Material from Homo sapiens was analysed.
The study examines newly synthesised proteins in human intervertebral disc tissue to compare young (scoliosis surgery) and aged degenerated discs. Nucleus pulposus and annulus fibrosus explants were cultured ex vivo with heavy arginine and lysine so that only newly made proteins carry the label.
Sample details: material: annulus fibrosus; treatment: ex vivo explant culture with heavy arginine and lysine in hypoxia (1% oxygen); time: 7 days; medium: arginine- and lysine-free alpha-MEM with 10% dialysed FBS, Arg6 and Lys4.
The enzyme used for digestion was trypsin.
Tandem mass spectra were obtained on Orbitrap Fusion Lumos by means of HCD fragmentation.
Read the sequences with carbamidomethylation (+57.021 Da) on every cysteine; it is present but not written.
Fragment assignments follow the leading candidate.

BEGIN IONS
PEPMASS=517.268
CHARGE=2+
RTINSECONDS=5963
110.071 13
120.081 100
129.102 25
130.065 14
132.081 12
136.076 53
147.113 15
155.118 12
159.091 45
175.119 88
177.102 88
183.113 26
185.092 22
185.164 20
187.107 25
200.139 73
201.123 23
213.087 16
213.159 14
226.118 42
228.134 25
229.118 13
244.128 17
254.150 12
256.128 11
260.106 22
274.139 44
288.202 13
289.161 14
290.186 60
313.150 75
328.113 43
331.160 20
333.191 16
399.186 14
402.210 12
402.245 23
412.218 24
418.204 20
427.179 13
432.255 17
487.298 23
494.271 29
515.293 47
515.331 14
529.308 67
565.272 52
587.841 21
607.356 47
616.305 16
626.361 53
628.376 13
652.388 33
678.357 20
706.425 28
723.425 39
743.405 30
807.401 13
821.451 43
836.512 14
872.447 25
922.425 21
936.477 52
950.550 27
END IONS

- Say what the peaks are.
  175.119: y1 +R, 494.271: y4 +TFA, 607.356: y5 +I, 706.425: y6 +V, 821.451: y7 +D, 936.477: y8 +D, 213.087: b2 +PD, 328.113: b3 +D, 427.179: b4 +V, 185.092: a2, 399.186: a4, 120.081: imm F

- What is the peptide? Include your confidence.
  PDDVITFAR 99%

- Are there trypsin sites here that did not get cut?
  Missed cleavages: none.

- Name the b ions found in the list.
  b2, b3 and b4.